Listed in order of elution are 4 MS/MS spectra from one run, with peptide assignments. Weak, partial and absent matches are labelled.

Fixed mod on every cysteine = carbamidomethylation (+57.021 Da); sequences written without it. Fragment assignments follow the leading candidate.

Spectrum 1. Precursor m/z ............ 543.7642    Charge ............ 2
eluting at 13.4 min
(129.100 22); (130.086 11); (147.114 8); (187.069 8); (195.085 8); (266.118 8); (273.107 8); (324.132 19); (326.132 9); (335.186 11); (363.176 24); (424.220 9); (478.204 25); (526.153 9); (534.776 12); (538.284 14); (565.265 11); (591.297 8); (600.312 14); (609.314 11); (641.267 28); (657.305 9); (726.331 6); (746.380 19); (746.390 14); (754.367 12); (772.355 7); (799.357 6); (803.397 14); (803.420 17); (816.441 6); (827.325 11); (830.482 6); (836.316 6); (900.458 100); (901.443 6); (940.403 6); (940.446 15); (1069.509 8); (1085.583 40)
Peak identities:
ion	m/z
y1 +K	147.114
y4 +DYI	538.284
y5 +A	609.314
y6 +H	746.380
y7 +G	803.397
y8 +P	900.458
b2 +DA	187.069
b5 +PGH	478.204
b8 +ADY	827.325
b9 +I	940.403
y1-H2O	129.100
y1-NH3	130.086
y5-H2O	591.297
b3-H2O	266.118
precursor-H2O++	534.776
int GH	195.085
int HAD	324.132
int APGH	363.176
int PGHADY	641.267
Suggested sequence: DAPGHADYIK, probability 99%
Modified residues: none
Termini: one end was not made by the enzyme

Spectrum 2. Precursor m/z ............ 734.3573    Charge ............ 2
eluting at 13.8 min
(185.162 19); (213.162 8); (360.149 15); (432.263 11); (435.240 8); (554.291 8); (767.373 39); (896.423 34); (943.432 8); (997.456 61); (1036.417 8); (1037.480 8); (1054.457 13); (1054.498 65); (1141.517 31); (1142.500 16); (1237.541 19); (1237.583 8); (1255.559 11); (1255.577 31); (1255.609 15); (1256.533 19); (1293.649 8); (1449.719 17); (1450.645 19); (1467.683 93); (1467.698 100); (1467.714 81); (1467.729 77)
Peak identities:
ion	m/z
y4	432.263
y7 +ATM[+31.9898]	767.373
y8 +E	896.423
y9 +T	997.456
y10 +G	1054.498
y11 +S	1141.517
y12 +N	1255.559
b2 +LV	213.162
b13	1293.649
y10-NH3	1037.480
y12-H2O	1237.541
b6-H2O	554.291
a2	185.162
precursor	1467.729
int NSGT	360.149
Suggested sequence: LVNSGTEATM[+31.9898]SAVR, probability 85%
Modified residues: dioxidation on M10

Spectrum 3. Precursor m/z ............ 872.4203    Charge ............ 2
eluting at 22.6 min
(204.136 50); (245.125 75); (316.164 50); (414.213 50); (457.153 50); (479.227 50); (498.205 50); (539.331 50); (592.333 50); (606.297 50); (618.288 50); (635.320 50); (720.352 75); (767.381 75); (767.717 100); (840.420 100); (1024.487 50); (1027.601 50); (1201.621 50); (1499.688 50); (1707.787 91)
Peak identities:
ion	m/z
y2 +GK	204.136
y9	1024.487
y13	1499.688
b2 +FP	245.125
b3 +A	316.164
b4 +Y	479.227
b5 +L	592.333
b6 +Q	720.352
precursor-CH4SO++	840.420
Suggested sequence: FPAYLQQLTM[+15.9949]ESN[+0.9840]GK, probability 80%

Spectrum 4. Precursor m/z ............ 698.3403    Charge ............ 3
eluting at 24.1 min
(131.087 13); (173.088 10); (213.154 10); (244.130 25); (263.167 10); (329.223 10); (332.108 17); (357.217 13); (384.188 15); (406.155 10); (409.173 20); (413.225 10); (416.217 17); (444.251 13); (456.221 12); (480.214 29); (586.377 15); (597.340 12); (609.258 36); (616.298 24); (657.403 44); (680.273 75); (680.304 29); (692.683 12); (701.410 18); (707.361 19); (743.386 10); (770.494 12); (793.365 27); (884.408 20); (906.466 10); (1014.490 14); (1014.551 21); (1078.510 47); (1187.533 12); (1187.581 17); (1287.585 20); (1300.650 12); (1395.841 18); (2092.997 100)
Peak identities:
ion	m/z
y3 +M[+15.9949]DK	409.173
y4 +A	480.214
y5 +E	609.258
y6 +A	680.304
y7 +I	793.365
y8 +L	906.466
y10 +GD	1078.510
b2 +TA	173.088
b3 +A	244.130
b4 +I	357.217
b5 +S	444.251
b13	1187.533
b14 +L	1300.650
y4-CH4SO	416.217
y6-CH4SO	616.298
b10-H2O	884.408
a4	329.223
precursor-NH3+++	692.683
precursor	2092.997
Suggested sequence: TAAISAGDQSIGDLIAEAM[+15.9949]DK, probability 99%
Modified residues: oxidation on M19
Termini: one end was not made by the enzyme

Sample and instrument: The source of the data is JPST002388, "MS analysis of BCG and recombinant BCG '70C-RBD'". Experimental condition: organism: Mycobacterium bovis BCG; medium: Sauton medium; extract: SDS-PAGE gel band, in-gel trypsin digest. Peptides were produced with trypsin as the protease. MS used: TripleTOF 5600.